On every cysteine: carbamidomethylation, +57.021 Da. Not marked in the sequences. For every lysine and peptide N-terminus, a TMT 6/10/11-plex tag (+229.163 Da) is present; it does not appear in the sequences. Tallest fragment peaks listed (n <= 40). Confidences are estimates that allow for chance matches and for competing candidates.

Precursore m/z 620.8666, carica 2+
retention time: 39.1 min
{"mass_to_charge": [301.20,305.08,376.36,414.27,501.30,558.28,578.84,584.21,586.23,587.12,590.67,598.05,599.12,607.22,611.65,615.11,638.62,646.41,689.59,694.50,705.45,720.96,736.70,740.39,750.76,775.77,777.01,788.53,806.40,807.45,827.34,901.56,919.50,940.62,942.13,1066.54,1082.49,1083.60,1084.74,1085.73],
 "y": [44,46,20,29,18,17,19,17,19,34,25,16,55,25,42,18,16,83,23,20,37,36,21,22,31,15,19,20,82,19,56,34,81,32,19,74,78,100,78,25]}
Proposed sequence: ALSGFTIFR
Assignment confidence: 99%
Other candidates: none found
Modified residues: only the fixed ones
Chemical formula: C56[13C]4H94N13[15N]O14
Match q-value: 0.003
Protein match: Glutamate-rich WD repeat-containing protein 1 (GRWD1, Q9BQ67)
Species: Homo sapiens
Cleavage: one end was not made by the enzyme
Stretches of unproven order: none
Peak labels:
m/z 301.20: b1
m/z 414.27: b2
m/z 501.30: b3
m/z 558.28: b4
m/z 611.65: precursor-H2O++
m/z 705.45: b5
m/z 740.39: y6
m/z 788.53: b6-H2O
m/z 806.40: b6
m/z 807.45: b6 iso1
m/z 827.34: y7
m/z 901.56: b7-H2O
m/z 919.50: b7
m/z 940.62: y8
m/z 1066.54: b8

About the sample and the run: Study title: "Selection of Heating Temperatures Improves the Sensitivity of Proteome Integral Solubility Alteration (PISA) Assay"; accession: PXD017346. Source organism: Homo sapiens. Proteins were proteolysed with trypsin. Spectra were acquired by CID fragmentation; the instrument was Orbitrap Fusion. MS2 resolution: low (0.5 m/z tolerance).